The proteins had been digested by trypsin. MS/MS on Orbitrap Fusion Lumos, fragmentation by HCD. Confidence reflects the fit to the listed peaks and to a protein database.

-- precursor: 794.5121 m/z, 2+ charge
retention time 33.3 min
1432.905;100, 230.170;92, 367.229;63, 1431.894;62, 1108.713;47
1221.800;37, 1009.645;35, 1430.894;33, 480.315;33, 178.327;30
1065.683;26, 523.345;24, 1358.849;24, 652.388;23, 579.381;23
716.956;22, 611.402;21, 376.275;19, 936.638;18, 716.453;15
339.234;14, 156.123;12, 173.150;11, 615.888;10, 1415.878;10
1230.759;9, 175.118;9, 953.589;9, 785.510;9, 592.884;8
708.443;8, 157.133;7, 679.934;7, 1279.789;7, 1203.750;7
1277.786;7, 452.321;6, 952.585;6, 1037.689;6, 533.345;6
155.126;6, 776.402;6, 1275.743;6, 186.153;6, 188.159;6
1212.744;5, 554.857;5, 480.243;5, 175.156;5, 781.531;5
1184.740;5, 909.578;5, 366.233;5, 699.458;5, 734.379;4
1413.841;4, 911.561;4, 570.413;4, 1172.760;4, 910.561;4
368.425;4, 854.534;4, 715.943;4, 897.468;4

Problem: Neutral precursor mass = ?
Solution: Applying (m/z − 1.00728) × 2 yields 1587.010 Da.

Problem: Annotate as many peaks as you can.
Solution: 376.275 = y1 +K(tmt), 523.345 = y2 +F, 652.388 = y3 +E, 1009.645 = y4 +K(tmt), 1108.713 = y5 +V, 554.857 = y5(2+), 1221.800 = y6 +I, 611.402 = y6(2+), 367.229 = b1 +(tmt)-H, 480.315 = b2 +I, 579.381 = b3 +V, 936.638 = b4 +K(tmt), 1065.683 = b5 +E, 533.345 = b5(2+), 1212.744 = b6 +F, 339.234 = a1, 452.321 = a2, 1037.689 = a5, 785.510 = p-H2O(2+), 699.458 = internal IVK(tmt)E, 230.170 = cleaved tag

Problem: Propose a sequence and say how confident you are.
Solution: (tmt)-HIVK(tmt)EFK(tmt) (0.99)

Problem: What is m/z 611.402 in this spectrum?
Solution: The signal at m/z 611.402 is annotated y6(2+): the last 6 residues (IVKEFK), charge 2+.

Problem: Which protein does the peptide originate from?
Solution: Stress-70 protein, mitochondrial (HSPA9, P38646), residues 285 to 291.